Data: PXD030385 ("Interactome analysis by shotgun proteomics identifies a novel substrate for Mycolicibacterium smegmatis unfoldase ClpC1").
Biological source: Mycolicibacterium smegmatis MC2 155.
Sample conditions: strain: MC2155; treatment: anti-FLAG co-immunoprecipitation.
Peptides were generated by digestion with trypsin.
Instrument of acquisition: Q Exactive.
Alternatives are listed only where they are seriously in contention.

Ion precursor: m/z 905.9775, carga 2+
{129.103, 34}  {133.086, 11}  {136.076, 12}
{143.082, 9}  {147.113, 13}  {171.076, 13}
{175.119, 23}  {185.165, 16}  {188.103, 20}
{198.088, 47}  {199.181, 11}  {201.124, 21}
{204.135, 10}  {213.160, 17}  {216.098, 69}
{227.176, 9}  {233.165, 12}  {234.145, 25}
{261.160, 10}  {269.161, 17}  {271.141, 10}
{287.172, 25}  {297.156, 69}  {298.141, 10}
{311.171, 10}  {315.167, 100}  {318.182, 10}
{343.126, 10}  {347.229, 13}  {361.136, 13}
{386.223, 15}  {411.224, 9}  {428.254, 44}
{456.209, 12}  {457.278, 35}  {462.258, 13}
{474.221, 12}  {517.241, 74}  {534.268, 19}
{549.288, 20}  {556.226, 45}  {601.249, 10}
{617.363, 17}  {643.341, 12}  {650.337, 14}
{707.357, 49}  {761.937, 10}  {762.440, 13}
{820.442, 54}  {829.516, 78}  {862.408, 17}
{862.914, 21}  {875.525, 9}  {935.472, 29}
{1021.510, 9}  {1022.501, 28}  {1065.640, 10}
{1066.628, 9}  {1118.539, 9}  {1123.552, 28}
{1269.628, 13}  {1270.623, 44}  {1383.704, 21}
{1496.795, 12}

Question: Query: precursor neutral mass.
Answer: That works out to 1809.940 Da: (m/z − 1.00728) × 2.

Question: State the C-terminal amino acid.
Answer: K (lysine).

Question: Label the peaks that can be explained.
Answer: 147.11 = y1 +K, 234.15 = y2 +S, 347.23 = y3 +I, 462.26 = y4 +D, 549.29 = y5 +S, 650.34 = y6 +T, 707.36 = y7 +G, 820.44 = y8 +L, 935.47 = y9 +N[Deamidated], 1022.50 = y10 +S, 1123.55 = y11 +T, 1270.62 = y12 +F, 1383.70 = y13 +I, 1496.80 = y14 +L, 216.10 = b2 +NT, 315.17 = b3 +V, 428.25 = b4 +L, 129.10 = y1-18, 198.09 = b2-18, 297.16 = b3-18, 298.14 = b3-17, 411.22 = b4-17, 188.10 = a2, 287.17 = a3, 185.17 = VL-28 internal, 199.18 = LI-28 internal, 201.12 = TV internal, 213.16 = VL internal, 227.18 = LI internal, 233.17 = IF-28 internal, 261.16 = IF internal, 361.14 = GTSD internal

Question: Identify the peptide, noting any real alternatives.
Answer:
#1 NTVLIFTSN[Deamidated]LGTSDISK | 99%

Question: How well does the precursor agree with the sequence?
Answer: From the calculated m/z, 905.9753, an error of +2.4 ppm follows.

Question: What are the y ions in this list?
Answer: y1, y2, y3, y4, y5, y6, y7, y8, y9, y10, y11, y12, y13 and y14.

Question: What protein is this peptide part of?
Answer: ATP-dependent Clp protease ATP-binding subunit ClpC1 (clpC1, A0R574), residues 659 to 675.

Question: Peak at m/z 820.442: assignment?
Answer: What appears at m/z 820.442 is y8, namely the last 8 residues (LGTSDISK), charge 1+.